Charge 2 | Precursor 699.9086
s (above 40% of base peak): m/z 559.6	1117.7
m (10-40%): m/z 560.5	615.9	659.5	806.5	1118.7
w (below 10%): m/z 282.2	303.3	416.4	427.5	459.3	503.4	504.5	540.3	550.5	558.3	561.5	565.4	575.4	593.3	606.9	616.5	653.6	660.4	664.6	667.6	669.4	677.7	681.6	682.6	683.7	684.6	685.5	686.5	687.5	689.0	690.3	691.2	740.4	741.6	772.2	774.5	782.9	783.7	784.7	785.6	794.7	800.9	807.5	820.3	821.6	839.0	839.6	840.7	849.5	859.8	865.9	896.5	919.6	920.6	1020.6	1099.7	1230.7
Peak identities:
m/z 503.4: y4
m/z 659.5: y6 +VG
m/z 806.5: y7 +F
m/z 919.6: y8 +L
m/z 1020.6: y9 +T
m/z 1117.7: y10 +P
m/z 559.6: y10^2+
m/z 1230.7: y11 +I
m/z 615.9: y11^2+
m/z 664.6: y12^2+ +P
m/z 282.2: b3 +API
m/z 593.3: b6 +PTL
m/z 740.4: b7 +F
m/z 839.6: b8 +V
m/z 896.5: b9 +G
m/z 575.4: b6-H2O
m/z 821.6: b8-H2O
m/z 691.2: p-H2O^2+
m/z 504.5: y4 M+1
m/z 660.4: y6 M+1
m/z 807.5: y7 M+1
m/z 840.7: b8 M+1
m/z 920.6: y8 M+1
m/z 1118.7: y10 M+1
Assignment: APIPTLFVGSIQR, near certain
Calculated monoisotopic mass: 1397.8031 Da | Precursor error: -0.3 ppm | Explained intensity: 73% | Backbone bonds with an ion: 9 of 12 | Precursor neutral mass: 1397.803 Da

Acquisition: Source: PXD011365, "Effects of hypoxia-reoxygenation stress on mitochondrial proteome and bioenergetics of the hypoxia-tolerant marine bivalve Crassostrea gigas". Organism: Magallana gigas. Sample conditions: material: gill mitochondria. Digestion of the proteins employed trypsin. Frag. method: CID. Fragment m/z values are accurate only to about 0.5.